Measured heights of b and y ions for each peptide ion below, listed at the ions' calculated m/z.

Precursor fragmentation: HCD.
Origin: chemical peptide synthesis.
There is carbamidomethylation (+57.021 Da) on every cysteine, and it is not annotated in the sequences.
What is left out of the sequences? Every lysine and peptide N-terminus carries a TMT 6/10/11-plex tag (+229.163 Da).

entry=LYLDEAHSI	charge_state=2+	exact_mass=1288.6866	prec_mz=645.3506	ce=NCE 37
110.071 <100>[Imm-H] 132.102 <1>[y1] 219.134 <4>[y2] 343.254 <12>[b1] 356.193 <10>[y3] 427.230 <2>[y4] 506.318 <12>[b2] 536.287 <6>[b7++]
579.803 <7>[b8++] 619.402 <7>[b3] 734.429 <29>[b4] 863.471 <37>[b5] 934.508 <34>[b6]

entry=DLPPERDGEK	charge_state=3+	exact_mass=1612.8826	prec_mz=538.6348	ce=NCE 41
345.197 <100>[b1] 376.276 <30>[y1] 417.238 <20>[y5++] 458.281 <94>[b2] 505.318 <6>[y2] 526.782 <19>[b7++] 530.285 <4>[y7++] 555.334 <5>[b3]
562.340 <38>[y3] 578.812 <40>[y8++] 619.814 <5>[b9++] 635.354 <80>[y9++] 677.367 <20>[y4] 781.429 <6>[b5]

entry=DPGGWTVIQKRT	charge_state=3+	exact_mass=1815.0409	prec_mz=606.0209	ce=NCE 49
120.066 <1>[y1] 276.167 <5>[y2] 345.197 <100>[b1] 381.245 <1>[y4++] 442.250 <3>[b2] 487.321 <3>[y6++] 499.271 <7>[b3] 537.845 <2>[y7++]
556.293 <33>[b4] 633.424 <1>[y3] 736.433 <4>[y11++] 742.372 <10>[b5] 761.483 <2>[y4] 843.420 <9>[b6] 874.567 <3>[y5] 942.488 <3>[b7]
973.636 <4>[y6] 1074.683 <2>[y7] 1374.806 <1>[y10]

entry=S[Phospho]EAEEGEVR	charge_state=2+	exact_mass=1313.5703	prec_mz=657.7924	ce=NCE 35
175.119 <38>[y1] 274.187 <100>[y2] 397.169 <18>[b1] 460.251 <28>[y4] 526.211 <4>[b2] 589.294 <22>[y5] 597.248 <7>[b3] 718.337 <10>[y6]
726.291 <12>[b4] 789.374 <17>[y7] 855.333 <12>[b5] 912.355 <5>[b6] 918.416 <14>[y8] 1140.466 <4>[b8]

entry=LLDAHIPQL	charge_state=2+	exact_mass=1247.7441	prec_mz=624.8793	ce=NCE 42
132.102 <2>[y1] 260.160 <14>[y2] 343.254 <19>[b1] 357.213 <34>[y3] 390.234 <12>[b5++] 456.338 <11>[b2] 571.365 <100>[b3] 642.402 <98>[b4]
779.461 <32>[b5] 892.545 <2>[b6]

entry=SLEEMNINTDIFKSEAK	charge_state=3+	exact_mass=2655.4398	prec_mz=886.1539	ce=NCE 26
317.202 <27>[b1] 376.276 <27>[y1] 430.286 <18>[b2] 447.313 <30>[y2] 510.826 <13>[y5++] 559.329 <27>[b3] 576.355 <14>[y3] 584.361 <22>[y6++]
640.903 <100>[y7++] 663.387 <45>[y4] 688.371 <40>[b4] 698.416 <8>[y8++] 748.940 <13>[y9++] 805.961 <18>[y10++] 819.412 <25>[b5] 862.503 <12>[y11++]
919.525 <14>[y12++] 933.455 <39>[b6] 985.045 <17>[y13++] 997.537 <28>[b13++] 1020.645 <15>[y5] 1041.053 <11>[b14++] 1046.539 <24>[b7] 1049.566 <19>[y14++]
1105.574 <26>[b15++] 1114.088 <12>[y15++] 1141.093 <13>[b16++] 1160.582 <10>[b8] 1167.714 <21>[y6] 1170.630 <13>[y16++] 1261.630 <7>[b9] 1280.798 <9>[y7]
1376.656 <41>[b10] 1395.825 <7>[y8] 1489.741 <7>[b11] 1496.872 <4>[y9] 1610.915 <8>[y10] 1636.809 <3>[b12]

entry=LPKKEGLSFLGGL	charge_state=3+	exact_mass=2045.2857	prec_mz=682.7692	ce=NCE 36
132.102 <49>[y1] 189.123 <49>[y2] 246.145 <22>[y3] 343.254 <67>[b1] 359.229 <11>[y4] 577.915 <7>[b4++] 625.371 <9>[y10++] 642.436 <20>[b5++]
670.947 <18>[b6++] 727.489 <33>[b7++] 771.005 <84>[b8++] 844.539 <100>[b9++] 852.527 <69>[y12++] 901.081 <31>[b10++] 929.592 <29>[b11++] 958.103 <22>[b12++]

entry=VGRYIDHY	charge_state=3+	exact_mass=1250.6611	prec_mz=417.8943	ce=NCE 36
182.081 <11>[y1] 271.684 <18>[b3++] 319.140 <4>[y2] 329.239 <5>[b1] 353.216 <7>[b4++] 386.260 <4>[b2] 409.758 <7>[b5++] 434.167 <2>[y3]
467.271 <100>[b6++] 535.801 <3>[b7++] 705.424 <3>[b4] 818.509 <2>[b5] 933.536 <2>[b6]

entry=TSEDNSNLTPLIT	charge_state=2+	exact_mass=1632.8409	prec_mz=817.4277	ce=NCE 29
233.150 <15>[y2] 331.218 <3>[b1] 418.250 <2>[b2] 443.286 <55>[y4] 544.334 <5>[y5] 547.292 <4>[b3] 662.319 <12>[b4] 776.362 <8>[b5]
863.394 <9>[b6] 977.437 <27>[b7] 1090.521 <32>[b8] 1191.569 <100>[b9] 1401.706 <8>[b11]